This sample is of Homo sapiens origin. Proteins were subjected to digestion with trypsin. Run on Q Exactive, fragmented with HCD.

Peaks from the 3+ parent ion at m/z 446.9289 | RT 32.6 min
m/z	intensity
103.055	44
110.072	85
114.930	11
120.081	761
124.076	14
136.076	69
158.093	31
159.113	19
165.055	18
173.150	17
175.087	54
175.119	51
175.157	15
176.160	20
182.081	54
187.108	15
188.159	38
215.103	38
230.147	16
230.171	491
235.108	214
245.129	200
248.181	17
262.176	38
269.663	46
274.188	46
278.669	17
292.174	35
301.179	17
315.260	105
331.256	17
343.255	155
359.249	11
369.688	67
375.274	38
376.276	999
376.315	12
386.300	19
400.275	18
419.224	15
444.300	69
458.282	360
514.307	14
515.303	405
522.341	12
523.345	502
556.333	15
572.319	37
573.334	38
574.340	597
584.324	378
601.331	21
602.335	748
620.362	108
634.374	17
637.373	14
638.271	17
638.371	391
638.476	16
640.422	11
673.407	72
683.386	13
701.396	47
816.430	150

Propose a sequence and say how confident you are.
(tmt)-LDGSVDFK(tmt) - confident

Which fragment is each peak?
120.081	imm(F)
159.113	internal-SV-CO
187.108	internal-SV
215.103	internal-VD
230.171	cleaved tag
262.176	y2^2
315.260	a1
343.255	b1
359.249	y1-NH3
376.276	y1
458.282	b2
515.303	b3
523.345	y2
574.340	a4
584.324	b4-H2O
602.335	b4
620.362	y3-H2O
638.371	y3
816.430	b6